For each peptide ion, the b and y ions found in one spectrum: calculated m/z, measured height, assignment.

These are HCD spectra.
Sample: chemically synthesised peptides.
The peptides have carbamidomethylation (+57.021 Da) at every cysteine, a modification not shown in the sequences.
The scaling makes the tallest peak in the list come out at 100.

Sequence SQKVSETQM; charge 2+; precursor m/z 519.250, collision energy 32
(150.058,100) <y1>
(216.098,90) <b2>
(278.117,26) <y2>
(344.193,26) <b3>
(379.165,14) <y3>
(380.695,12) <b7++>
(443.261,72) <b4>
(530.293,22) <b5>
(659.336,44) <b6>
(760.384,40) <b7>
(822.403,46) <y7>
(888.442,17) <b8>

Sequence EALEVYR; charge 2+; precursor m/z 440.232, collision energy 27
(175.119,17) <y1>
(201.087,18) <b2>
(314.171,3) <b3>
(338.182,55) <y2>
(340.192,12) <y5++>
(437.251,90) <y3>
(566.293,100) <y4>
(679.377,43) <y5>
(750.414,7) <y6>

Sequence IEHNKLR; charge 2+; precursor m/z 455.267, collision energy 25
(175.119,8) <y1>
(243.134,9) <b2>
(288.203,4) <y2>
(334.204,100) <y5++>
(380.193,9) <b3>
(398.725,30) <y6++>
(416.298,5) <y3>
(530.341,21) <y4>
(667.400,37) <y5>
(735.415,3) <b6>
(796.442,10) <y6>

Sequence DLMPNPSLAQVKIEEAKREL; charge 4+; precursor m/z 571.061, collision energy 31
(132.102,2) <y1>
(229.118,55) <b2>
(308.692,3) <y5++>
(360.159,5) <b3>
(417.246,1) <y3>
(494.277,2) <y8++>
(538.646,2) <y14+++>
(558.325,3) <y9++>
(570.996,43) <y15+++>
(607.859,3) <y10++>
(609.011,10) <y16+++>
(616.378,2) <y5>
(641.362,78) <y17+++>
(671.888,4) <y11++>
(685.042,26) <y18+++>
(704.387,3) <b13++>
(707.407,11) <y12++>
(745.420,2) <y6>
(763.949,7) <y13++>
(807.465,11) <y14++>
(855.991,100) <y15++>
(874.463,4) <y7>
(913.013,9) <y16++>
(961.539,2) <y17++>
(987.547,3) <y8>
(1115.642,2) <y9>

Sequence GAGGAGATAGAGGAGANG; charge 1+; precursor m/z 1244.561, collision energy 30
(314.146,96) <b5>
(371.167,70) <b6>
(442.204,100) <b7>
(446.199,38) <y6>
(503.221,52) <y7>
(543.252,64) <b8>
(614.289,75) <b9>
(631.279,96) <y9>
(671.311,54) <b10>
(702.317,77) <y10>
(742.348,77) <b11>
(803.364,70) <y11>
(927.428,50) <b14>

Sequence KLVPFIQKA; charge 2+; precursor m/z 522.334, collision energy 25
(218.150,15) <y2>
(242.186,9) <b2>
(341.255,54) <b3>
(346.208,7) <y3>
(352.211,2) <y6++>
(401.745,3) <y7++>
(459.293,2) <y4>
(477.810,1) <b8++>
(585.376,5) <b5>
(698.460,12) <b6>
(703.414,100) <y6>
(802.482,38) <y7>
(826.519,24) <b7>
(915.566,26) <y8>

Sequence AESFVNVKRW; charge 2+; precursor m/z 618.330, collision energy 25
(201.087,22) <b2>
(205.097,56) <y1>
(288.119,11) <b3>
(361.198,11) <y2>
(474.774,11) <y7++>
(489.293,11) <y3>
(516.285,22) <b9++>
(518.290,100) <y8++>
(582.812,11) <y9++>
(702.405,56) <y5>
(801.473,33) <y6>
(1035.573,33) <y8>

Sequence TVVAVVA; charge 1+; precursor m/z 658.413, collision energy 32
(189.123,10) <y2>
(201.123,41) <b2>
(288.192,1) <y3>
(300.192,56) <b3>
(359.229,1) <y4>
(371.229,100) <b4>
(470.297,27) <b5>
(569.366,2) <b6>